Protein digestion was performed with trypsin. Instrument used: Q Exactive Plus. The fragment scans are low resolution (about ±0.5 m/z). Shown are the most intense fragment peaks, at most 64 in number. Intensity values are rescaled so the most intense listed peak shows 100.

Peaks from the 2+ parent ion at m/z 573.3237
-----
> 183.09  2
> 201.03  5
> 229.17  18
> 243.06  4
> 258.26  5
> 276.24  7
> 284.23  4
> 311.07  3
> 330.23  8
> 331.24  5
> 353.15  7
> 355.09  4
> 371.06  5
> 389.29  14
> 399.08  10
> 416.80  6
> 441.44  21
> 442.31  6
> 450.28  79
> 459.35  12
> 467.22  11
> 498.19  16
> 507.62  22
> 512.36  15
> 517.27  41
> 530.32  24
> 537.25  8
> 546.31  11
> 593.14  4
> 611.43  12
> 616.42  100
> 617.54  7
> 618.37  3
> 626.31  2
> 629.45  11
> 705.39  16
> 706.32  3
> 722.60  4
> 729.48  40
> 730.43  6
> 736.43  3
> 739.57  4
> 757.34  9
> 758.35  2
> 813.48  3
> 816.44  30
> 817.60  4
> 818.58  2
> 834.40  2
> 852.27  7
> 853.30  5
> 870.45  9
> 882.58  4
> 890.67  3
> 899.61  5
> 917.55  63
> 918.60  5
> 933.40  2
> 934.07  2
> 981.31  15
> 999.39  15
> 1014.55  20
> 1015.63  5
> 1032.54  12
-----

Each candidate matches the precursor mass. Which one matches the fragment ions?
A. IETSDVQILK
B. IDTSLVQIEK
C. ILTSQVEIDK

The peptide is IDTSLVQIEK (B).

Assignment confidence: confident, 99%
Peaks accounted for: 229.17: b2+ | 258.26: y2-H2O+ | 276.24: y2+ | 330.23: b3+ | 389.29: y3+ | 399.08: b4-H2O+ | 450.28: y8-H2O++ | 459.35: y8++ | 512.36: b5-H2O+ | 517.27: y4+ | 530.32: b5+ | 611.43: b6-H2O+ | 616.42: y5+ | 617.54: y5+ iso1 | 629.45: b6+ | 729.48: y6+ | 730.43: y6+ iso1 | 739.57: b7-H2O+ | 757.34: b7+ | 758.35: b7+ iso1 | 816.44: y7+ | 817.60: y7+ iso1 | 870.45: b8+ | 899.61: y8-H2O+ | 917.55: y8+ | 918.60: y8+ iso1 | 1014.55: y9-H2O+ | 1032.54: y9+